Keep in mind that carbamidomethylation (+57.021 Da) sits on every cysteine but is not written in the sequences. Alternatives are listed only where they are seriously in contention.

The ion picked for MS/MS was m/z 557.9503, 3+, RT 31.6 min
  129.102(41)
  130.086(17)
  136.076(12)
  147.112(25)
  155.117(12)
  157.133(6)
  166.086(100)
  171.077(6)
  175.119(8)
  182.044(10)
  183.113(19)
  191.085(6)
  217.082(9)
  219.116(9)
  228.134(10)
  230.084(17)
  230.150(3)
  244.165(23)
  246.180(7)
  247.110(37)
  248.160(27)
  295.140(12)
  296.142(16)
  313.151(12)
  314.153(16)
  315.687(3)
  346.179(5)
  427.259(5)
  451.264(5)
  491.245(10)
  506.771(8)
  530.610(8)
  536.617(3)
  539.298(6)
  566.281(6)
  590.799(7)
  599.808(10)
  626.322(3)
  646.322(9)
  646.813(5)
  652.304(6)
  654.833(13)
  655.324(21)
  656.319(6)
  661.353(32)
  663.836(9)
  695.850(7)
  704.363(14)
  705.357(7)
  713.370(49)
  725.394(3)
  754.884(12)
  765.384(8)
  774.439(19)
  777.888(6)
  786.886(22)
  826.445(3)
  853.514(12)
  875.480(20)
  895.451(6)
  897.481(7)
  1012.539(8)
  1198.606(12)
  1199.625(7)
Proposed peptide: VM(ox)VQGEHTIGLNETK
ID confidence: 99%
Modified residues: oxidation on M2
Molecular formula: C70H118N20O25S
Calculated mass: 1670.8298 Da
Error: -0.4 ppm
Share of listed intensity explained: 54%
Bond coverage: 11 of 14
Observed mass: 1670.829 Da
Order not shown by the fragments: G5-E6, G10-L11, N12-E13
Peak identities: {"713.370": "y13^2+", "129.102": "y1-18", "247.110": "b2", "661.353": "y6", "248.160": "y2", "147.112": "y1", "786.886": "y14^2+", "655.324": "y12-17^2+", "875.480": "y8", "183.113": "b2-64", "774.439": "y7", "130.086": "y1-17", "704.363": "y13-18^2+", "654.833": "y12-18^2+", "754.884": "y14-64^2+", "1198.606": "y11", "491.245": "y4", "599.808": "y11^2+", "228.134": "internal-VQ", "219.116": "a2", "663.836": "y12^2+", "1012.539": "y9", "506.771": "y9^2+", "590.799": "y11-18^2+", "777.888": "y14-18^2+", "346.179": "b3", "536.617": "prec-64^3+", "230.150": "y2-18"}

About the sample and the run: This one is from Nasonia vitripennis. The digestion used trypsin. These spectra were measured on Q Exactive HF.